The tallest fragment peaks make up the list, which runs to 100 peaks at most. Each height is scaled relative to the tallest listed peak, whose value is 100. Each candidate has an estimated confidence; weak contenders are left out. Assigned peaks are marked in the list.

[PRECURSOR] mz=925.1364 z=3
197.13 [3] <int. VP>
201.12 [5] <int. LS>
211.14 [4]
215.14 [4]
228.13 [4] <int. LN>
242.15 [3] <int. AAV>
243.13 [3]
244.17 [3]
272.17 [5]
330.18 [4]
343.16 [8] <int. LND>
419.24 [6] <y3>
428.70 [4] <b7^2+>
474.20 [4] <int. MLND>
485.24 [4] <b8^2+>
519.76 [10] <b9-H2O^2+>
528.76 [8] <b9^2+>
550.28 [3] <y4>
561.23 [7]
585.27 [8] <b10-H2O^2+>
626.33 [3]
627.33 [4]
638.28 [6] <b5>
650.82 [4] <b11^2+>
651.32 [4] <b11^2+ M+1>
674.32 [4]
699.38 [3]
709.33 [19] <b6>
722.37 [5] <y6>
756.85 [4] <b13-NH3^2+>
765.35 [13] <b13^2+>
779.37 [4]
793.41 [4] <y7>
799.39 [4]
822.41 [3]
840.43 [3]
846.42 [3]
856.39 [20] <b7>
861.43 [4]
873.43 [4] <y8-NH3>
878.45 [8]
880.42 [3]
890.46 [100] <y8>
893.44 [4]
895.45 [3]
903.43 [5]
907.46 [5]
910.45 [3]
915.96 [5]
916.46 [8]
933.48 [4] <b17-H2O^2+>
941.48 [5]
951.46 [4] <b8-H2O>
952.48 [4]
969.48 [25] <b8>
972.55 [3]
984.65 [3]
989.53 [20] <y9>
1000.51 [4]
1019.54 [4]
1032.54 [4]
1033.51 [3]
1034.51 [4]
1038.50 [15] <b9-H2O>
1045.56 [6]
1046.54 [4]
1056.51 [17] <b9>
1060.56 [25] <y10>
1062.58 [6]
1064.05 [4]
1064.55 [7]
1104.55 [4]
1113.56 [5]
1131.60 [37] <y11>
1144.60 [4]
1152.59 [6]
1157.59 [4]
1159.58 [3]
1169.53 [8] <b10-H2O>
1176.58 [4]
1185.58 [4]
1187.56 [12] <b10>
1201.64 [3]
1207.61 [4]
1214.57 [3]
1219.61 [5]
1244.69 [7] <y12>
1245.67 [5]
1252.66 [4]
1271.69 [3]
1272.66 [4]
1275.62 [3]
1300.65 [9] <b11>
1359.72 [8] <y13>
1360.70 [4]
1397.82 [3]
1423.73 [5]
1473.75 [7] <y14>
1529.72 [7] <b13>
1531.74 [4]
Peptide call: [Carbamidomethyl]-HSQDLAFLSMLNDIAAVPATAMPFR (35%)

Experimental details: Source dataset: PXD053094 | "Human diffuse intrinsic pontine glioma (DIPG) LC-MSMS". organism=Homo sapiens. The sample: material: anti-Flag immunoprecipitate from whole-cell lysate; extract: Flag affinity pull-down, SDS-PAGE gel bands. enzyme=trypsin. Fragmentation: HCD; instrument: Q Exactive HF.